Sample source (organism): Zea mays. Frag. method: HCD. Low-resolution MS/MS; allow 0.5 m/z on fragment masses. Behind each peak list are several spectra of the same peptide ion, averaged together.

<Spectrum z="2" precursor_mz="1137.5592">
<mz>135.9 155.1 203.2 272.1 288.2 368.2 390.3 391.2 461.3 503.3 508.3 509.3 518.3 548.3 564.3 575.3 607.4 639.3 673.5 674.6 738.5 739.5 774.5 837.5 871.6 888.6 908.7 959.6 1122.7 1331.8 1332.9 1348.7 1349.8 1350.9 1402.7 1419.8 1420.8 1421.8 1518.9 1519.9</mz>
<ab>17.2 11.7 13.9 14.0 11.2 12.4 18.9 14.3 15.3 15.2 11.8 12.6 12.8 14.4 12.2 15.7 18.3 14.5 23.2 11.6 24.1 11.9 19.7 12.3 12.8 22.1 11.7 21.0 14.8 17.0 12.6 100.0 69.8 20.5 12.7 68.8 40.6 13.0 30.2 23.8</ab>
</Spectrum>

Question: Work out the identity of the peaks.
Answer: a2 = 203.2; b3 = 288.2; y3 = 390.3; y4 = 503.3; a5 = 508.3; b5-H2O = 518.3; b6-H2O = 575.3; y6 = 673.5; y6 iso1 = 674.6; b7-H2O = 738.5; b7-H2O iso1 = 739.5; y7 = 774.5; b8-H2O = 837.5; y8-NH3 = 871.6; y8 = 888.6; b9-H2O = 908.7; y9 = 959.6; y10 = 1122.7; y12-NH3 = 1331.8; y12-NH3 iso1 = 1332.9; y12 = 1348.7; y12 iso1 = 1349.8; y13-NH3 = 1402.7; y13 = 1419.8; y13 iso1 = 1420.8; y14 = 1518.9; y14 iso1 = 1519.9

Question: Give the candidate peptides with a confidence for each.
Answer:
* VMGTFGYVAPEYANTGLLNEK (confidence 0.99)

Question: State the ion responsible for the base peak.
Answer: m/z 1348.7 corresponds to y12, i.e. the last 12 residues (PEYANTGLLNEK), charge 1+.

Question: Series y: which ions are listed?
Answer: y3, y4, y6, y7, y8, y9, y10, y12, y13 and y14.

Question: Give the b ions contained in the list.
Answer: b3.

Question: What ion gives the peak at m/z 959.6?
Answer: mz=959.6; ion=y9; description=the last 9 residues (ANTGLLNEK), charge 1+